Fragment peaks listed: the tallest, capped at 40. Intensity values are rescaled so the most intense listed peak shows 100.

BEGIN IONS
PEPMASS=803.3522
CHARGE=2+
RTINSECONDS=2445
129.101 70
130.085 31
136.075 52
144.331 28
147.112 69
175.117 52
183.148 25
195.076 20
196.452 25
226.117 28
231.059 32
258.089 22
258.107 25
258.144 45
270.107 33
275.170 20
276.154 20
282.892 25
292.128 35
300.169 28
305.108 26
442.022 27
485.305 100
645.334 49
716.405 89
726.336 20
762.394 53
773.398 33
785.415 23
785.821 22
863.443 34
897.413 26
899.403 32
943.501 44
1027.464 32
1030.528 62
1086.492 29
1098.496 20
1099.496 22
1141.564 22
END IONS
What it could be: {"DDGC[+57.0215]QSGIQC[+57.0215]PIQK": "99%"}
Mods: carbamidomethylation on C4 and carbamidomethylation on C10; Calculated monoisotopic mass: 1604.6923 Da; Error: -1.5 ppm; Species: Sparus aurata
Fragment matches:
147.112 y1
275.170 y2
485.305 y4
645.334 y5
773.398 y6
943.501 y8
1030.528 y9
231.059 b2
129.101 y1-H2O
130.085 y1-NH3
258.144 y2-NH3
1141.564 y10-NH3

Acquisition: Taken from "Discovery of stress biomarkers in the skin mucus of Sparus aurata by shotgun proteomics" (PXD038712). Source species: Sparus aurata. Experimental condition: material: skin mucus; treatment: hypoxia. Cleavage enzyme: trypsin. Instrument = Q Exactive.